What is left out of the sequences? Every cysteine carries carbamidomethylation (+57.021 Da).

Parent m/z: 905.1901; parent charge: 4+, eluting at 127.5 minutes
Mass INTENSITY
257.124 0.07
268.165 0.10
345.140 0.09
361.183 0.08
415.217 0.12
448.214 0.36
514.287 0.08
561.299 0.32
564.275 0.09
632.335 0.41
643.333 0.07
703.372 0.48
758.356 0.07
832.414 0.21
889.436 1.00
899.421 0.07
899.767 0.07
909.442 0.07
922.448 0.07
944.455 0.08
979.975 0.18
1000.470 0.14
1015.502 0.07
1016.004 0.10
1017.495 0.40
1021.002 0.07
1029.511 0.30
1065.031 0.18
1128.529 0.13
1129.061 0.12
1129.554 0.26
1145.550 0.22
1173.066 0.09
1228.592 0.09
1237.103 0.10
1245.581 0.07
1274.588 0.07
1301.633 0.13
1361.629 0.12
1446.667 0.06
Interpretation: LTAEVEN[Deamidated]AKCQNSKLEAAVAQSEQQGEAALSDAR, probability 0.90
Mods: deamidation on N7; Formula: C147H245N45O59S; Calculated mass: 3616.7275 Da; Precursor mass error: +1.0 ppm; Share of listed intensity explained: 89%
Interpreted peaks: int. QQ = 257.124; b_3-H2O = 268.165; int. QSE = 345.140; y_3 = 361.183; b_4 = 415.217; y_4 = 448.214; b_5 = 514.287; y_5 = 561.299; y_11-H2O++ = 564.275; y_6 = 632.335; b_6 = 643.333; y_7 = 703.372; b_7 = 758.356; y_8 = 832.414; y_9 = 889.436; b_17++ = 944.455; b_18++ = 979.975; y_10-NH3 = 1000.470; y_10 = 1017.495; b_19-NH3++ = 1021.002; b_19++ = 1029.511; b_20++ = 1065.031; y_11-NH3 = 1128.529; b_21++ = 1129.061; b_21++ isotope = 1129.554; y_11 = 1145.550; b_23-NH3++ = 1228.592; b_23++ = 1237.103; b_11 = 1245.581; y_12 = 1274.588; y_13 = 1361.629

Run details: Organisms in this study: Homo sapiens and Mus musculus. The digest was prepared with trypsin. For these measurements the instrument was Q Exactive.